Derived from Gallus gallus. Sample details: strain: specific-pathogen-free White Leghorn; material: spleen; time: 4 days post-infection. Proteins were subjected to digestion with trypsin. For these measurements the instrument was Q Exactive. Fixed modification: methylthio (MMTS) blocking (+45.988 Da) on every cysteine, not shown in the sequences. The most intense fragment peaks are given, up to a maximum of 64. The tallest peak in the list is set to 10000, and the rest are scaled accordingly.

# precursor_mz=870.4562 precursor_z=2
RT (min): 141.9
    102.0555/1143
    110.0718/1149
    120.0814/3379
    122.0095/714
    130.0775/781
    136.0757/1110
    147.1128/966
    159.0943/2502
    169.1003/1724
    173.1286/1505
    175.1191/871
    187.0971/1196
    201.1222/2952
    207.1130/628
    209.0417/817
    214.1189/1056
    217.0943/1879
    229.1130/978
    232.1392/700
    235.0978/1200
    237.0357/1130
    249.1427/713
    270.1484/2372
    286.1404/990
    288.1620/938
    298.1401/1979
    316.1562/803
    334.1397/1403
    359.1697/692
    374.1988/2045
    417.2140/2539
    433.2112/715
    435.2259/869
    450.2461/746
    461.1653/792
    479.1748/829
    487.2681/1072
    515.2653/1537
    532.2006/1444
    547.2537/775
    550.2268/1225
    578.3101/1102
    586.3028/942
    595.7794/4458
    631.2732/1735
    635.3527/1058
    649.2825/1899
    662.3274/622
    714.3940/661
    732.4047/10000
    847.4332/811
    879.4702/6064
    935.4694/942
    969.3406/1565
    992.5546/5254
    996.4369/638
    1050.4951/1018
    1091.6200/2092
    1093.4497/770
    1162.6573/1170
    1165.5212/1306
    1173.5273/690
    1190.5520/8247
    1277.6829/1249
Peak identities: y1 (147.1128) | y7 (635.3527) | y8 (732.4047) | y9 (879.4702) | y10 (992.5546) | y11 (1091.6200) | y12 (1162.6573) | y13 (1277.6829) | b3 (316.1562) | b6 (649.2825) | y2-17 (201.1222) | b2-18 (169.1003) | b3-18 (298.1401) | b6-18 (631.2732) | DAV internal (286.1404) | FDA internal (334.1397) | FPGG internal (359.1697) | FDAV internal (433.2112) | SEFD internal (479.1748) | immonium E (102.0555) | immonium F (120.0814)
Peptide call: VSEFDAVIFPGGFGVAK, 99%
PTMs: none
Calculated monoisotopic mass: 1738.8930 Da
Precursor mass error: +2.8 ppm
Share of listed intensity explained: 45%
Backbone bonds with an ion: 9 of 16
From protein: Putative glutamine amidotransferase like class 1 domain containing 3A-like1 (GATD3AL1, A0A8V0X8X3)
Location: 168-184
Taxon: Gallus gallus
Observed mass: 1738.898 Da